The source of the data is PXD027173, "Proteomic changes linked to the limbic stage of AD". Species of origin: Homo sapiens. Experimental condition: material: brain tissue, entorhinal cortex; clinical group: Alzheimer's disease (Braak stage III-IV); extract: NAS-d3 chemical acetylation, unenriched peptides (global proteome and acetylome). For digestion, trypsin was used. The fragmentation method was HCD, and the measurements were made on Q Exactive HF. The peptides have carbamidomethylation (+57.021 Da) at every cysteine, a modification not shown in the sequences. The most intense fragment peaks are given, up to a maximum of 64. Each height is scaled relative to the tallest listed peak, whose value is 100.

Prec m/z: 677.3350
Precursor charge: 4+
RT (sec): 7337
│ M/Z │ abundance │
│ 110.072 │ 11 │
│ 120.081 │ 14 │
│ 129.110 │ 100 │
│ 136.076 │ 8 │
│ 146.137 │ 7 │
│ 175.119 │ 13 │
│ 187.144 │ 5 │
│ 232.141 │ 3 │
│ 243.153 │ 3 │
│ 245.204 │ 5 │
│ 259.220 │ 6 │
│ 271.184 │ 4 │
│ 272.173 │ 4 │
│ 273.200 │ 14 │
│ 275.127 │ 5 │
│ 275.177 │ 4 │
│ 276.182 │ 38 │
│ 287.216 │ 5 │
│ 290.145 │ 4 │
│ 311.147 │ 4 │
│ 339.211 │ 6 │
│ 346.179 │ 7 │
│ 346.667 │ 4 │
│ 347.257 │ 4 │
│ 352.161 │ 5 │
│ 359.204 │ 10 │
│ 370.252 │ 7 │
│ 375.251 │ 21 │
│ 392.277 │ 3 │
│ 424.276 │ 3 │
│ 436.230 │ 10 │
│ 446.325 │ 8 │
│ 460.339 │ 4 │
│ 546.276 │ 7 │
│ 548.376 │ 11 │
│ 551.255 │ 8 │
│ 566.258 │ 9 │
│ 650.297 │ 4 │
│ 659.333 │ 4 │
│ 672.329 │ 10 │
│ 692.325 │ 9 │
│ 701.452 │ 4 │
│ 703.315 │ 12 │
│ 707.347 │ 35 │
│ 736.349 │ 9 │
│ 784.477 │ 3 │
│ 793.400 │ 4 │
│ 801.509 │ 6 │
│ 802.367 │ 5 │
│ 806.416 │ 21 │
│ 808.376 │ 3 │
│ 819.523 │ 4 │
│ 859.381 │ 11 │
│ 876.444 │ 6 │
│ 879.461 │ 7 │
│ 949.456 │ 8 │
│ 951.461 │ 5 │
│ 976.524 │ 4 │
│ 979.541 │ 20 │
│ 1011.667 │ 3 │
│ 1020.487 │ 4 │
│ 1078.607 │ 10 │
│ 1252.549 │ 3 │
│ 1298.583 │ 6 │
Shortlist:
- HHFAQAIAILNTHGCNIFDHFSR	fairly confident, 90%
Modified residues: only the fixed ones
Chemical formula: C121H176N38O32S
Explained intensity: 17%
Cleavages seen: 10 of 22
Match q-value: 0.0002
Protein match: cGMP-dependent 3',5'-cyclic phosphodiesterase (PDE2A, O00408)
Position in protein: 729-751
Taxon: Homo sapiens
Measured neutral mass: 2705.311 Da
Stretches of unproven order: F3-Q5, L10-H13, G14-I17, F18-D19, H20-S22
Assigned peaks:
120.081 immonium F
175.119 y(1)
859.381 y(14)²⁺
110.072 immonium H
672.329 y(17)³⁺
692.325 b(6)
546.276 y(4)
876.444 b(8)
275.127 b(2)
951.461 y(16)²⁺
346.667 b(6)²⁺
311.147 b(5)²⁺
1252.549 y(10)
808.376 y(6)